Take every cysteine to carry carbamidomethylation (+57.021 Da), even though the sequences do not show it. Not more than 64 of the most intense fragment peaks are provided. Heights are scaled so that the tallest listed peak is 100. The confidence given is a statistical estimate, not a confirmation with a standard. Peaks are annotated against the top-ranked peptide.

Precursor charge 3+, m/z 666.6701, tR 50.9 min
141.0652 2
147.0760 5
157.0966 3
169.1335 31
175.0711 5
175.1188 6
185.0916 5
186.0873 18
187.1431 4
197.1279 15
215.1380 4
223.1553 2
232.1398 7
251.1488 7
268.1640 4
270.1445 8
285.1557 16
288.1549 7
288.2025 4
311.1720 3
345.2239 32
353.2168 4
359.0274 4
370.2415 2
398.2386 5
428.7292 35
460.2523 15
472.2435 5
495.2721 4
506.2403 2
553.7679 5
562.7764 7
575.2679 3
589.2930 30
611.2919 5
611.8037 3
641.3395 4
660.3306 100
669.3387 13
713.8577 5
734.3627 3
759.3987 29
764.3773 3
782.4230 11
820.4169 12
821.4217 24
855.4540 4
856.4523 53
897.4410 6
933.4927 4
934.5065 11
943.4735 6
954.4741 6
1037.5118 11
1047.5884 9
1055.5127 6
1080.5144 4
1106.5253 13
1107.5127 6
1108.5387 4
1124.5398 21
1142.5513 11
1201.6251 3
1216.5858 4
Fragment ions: 175.1188 = y1, 232.1398 = y2, 345.2239 = y3, 460.2523 = y4, 589.2930 = y5, 660.3306 = y6, 759.3987 = y7, 856.4523 = y8, 428.7292 = y8^2, 472.2435 = y9^2, 1216.5858 = y12, 175.0711 = b2, 288.1549 = b3, 669.3387 = b6, 782.4230 = b7, 897.4410 = b8, 954.4741 = b9, 1055.5127 = b10, 1142.5513 = b11, 270.1445 = b3-H2O, 1037.5118 = b10-H2O, 1124.5398 = b11-H2O, 562.7764 = b11-H2O^2, 147.0760 = a2, 641.3395 = a6, 157.0966 = internal-SP-CO, 169.1335 = internal-PV-CO, 185.0916 = internal-SP, 197.1279 = internal-PV, 223.1553 = internal-LH-CO, 251.1488 = internal-LH, 268.1640 = internal-PVA, 495.2721 = internal-LMLH
Best match: SSLMLHIDGTSPVAEDIGR (very strong, 99%)
Mods: none; Calculated monoisotopic mass: 1996.9888 Da; Explained intensity: 72%; Neutral mass: 1996.988 Da; Residues the ladder does not order: M4-H6

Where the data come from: Digest: trypsin. Instrument used: Q Exactive HF.